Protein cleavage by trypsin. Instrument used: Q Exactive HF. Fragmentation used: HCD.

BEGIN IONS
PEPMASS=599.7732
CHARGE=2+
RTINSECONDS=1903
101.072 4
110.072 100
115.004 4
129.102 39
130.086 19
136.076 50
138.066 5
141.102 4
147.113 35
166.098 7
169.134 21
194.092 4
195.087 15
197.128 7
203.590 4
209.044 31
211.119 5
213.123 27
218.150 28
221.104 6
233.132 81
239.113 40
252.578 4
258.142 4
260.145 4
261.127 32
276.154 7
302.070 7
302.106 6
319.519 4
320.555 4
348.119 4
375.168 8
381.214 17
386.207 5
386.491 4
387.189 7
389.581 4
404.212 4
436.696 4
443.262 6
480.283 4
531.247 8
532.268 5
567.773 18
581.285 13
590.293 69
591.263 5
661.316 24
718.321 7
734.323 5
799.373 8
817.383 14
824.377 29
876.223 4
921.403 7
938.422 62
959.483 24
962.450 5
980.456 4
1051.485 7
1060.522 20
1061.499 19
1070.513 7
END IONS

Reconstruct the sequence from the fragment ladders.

Since the precursor at m/z 599.7732 has charge 2+, its neutral mass is 1197.532 Da.

y series (read from the C-terminus; start 19.018, water plus a proton):
y1 147.113: +128.095 = K
y2 276.154: +129.041 = E
y3 404.212: +128.058 = Q
y4 532.268: +128.056 = Q
y5 661.316: +129.048 = E
y6 824.377: +163.061 = Y
y7 938.422: +114.045 = N
Between the last y ion and the whole peptide (MH+): 260.12 = possibly L/I + M(+15.99), or P + Y

Start at 1.007 (a proton) and follow the b series from the N-terminus:
b2 261.127: +260.120 = possibly L/I + M(+15.99), or P + Y
b3 375.168: +114.041 = N

These steps get as far as <gap 260.120>NYEQQEK, leaving the gaps open.

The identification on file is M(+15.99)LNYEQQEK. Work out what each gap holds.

The gap of 260.120 is M(+15.99)L, calculated 260.119.
Calculated mass 1197.534 Da; observed 1197.532 Da.

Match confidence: almost certain
Peak labels: 101.072 [immonium Q], 129.102 [y1-H2O], 130.086 [y1-NH3], 136.076 [immonium Y], 147.113 [y1], 197.128 [b2-CH4SO], 233.132 [a2], 258.142 [y2-H2O], 261.127 [b2], 276.154 [y2], 375.168 [b3], 386.207 [y3-H2O], 387.189 [y3-NH3], 404.212 [y3], 532.268 [y4], 567.773 [prec-CH4SO++], 591.263 [prec-NH3++], 661.316 [y5], 824.377 [y6], 921.403 [y7-NH3], 938.422 [y7], 1051.485 [y8]
Probably mixed in: HTTSYQVYAK/2 at m/z 599.30, with 218.150 [y2], 239.113 [b2], 381.214 [y3], 480.283 [y4], 817.383 [b7], 959.483 [y8], 1060.522 [y9]